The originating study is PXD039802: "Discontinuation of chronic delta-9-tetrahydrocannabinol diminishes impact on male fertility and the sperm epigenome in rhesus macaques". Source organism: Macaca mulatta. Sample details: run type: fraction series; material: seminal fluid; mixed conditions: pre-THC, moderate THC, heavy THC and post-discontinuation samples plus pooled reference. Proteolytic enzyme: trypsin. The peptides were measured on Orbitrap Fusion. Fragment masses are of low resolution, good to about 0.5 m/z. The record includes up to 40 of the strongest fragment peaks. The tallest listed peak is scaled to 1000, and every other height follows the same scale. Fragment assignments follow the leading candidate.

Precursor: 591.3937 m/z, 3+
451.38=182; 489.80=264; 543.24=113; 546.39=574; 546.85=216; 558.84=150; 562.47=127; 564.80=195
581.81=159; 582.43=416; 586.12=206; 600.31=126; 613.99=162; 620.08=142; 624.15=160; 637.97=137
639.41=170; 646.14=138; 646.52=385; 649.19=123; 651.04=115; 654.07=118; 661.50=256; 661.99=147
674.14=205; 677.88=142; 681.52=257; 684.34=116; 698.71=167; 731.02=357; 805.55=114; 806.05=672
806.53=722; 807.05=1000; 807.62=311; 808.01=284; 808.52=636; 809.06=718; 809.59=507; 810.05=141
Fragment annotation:
  451.38 y1
  582.43 y2
  681.52 y3
  546.39 b4++
  661.50 b6++
Likeliest peptide: [+304.2071]-K[+304.2071]IQLVMK[+304.2071] (confidence 0.90)
Matched intensity: 15%; Residues whose order the peaks leave open: K1-L4